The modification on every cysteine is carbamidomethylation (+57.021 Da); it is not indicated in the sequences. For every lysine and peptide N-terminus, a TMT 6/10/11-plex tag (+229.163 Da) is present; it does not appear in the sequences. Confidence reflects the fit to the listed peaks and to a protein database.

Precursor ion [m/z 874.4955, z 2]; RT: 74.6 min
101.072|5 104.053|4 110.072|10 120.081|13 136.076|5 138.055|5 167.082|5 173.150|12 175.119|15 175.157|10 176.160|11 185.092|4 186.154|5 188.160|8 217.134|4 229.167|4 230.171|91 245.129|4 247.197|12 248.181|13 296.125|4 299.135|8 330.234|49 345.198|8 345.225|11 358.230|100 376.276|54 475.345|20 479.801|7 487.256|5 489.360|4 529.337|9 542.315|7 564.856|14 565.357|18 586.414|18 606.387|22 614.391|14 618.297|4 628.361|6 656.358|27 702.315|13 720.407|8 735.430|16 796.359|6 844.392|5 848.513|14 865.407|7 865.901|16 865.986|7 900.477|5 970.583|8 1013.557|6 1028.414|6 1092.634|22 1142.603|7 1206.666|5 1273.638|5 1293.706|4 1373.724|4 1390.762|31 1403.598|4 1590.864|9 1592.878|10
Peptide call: QPSNPFLEMVK
Conf.: confident, 99%
Close rivals: n/a
Modified residues: only the fixed ones
Chemical formula: C74[13C]8H132N16[15N]2O21S
Calculated monoisotopic mass: 1746.9744 Da
Explained intensity: 65%
Cleavages seen: 9 of 10
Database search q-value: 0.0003
Protein: PDS5 cohesin associated factor B (PDS5B, I3K476)
Location: 592-602
Taxon: Oreochromis niloticus
Order taken from the database: P5-F6
Ion assignments: {"376.276": "y1", "475.345": "y2", "606.387": "y3", "735.430": "y4", "848.513": "y5", "1092.634": "y7", "1206.666": "y8", "1293.706": "y9", "1390.762": "y10", "358.230": "b1", "542.315": "b3", "656.358": "b4", "900.477": "b6", "1013.557": "b7", "1142.603": "b8", "1273.638": "b9", "1373.724": "y10-NH3", "330.234": "a1", "628.361": "a4", "865.986": "precursor-NH3^2+", "167.082": "internal PS-H2O", "185.092": "internal PS", "217.134": "internal PF-CO", "245.129": "internal PF", "299.135": "internal PSN", "487.256": "internal PFLE", "618.297": "internal PFLEM", "101.072": "Q immonium", "104.053": "M immonium", "120.081": "F immonium", "230.171": "intact tag"}

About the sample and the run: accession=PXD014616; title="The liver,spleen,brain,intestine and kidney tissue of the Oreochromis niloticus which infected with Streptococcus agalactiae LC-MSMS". Origin (species): Oreochromis niloticus niloticus. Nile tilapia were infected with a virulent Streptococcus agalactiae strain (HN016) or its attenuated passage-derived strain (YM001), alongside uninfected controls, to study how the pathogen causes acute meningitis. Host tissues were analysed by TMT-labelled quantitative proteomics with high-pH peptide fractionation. Tissue lysis in urea/SDS, reduction, alkylation, trypsin digestion, TMT labelling, pooling, high-pH reversed-phase fractionation, then nanoLC C18 with Q Exactive MS/MS (m/z 350-1300). Sample conditions: fraction: 5. Protease for the digest: trypsin. Instrument: Q Exactive, HCD.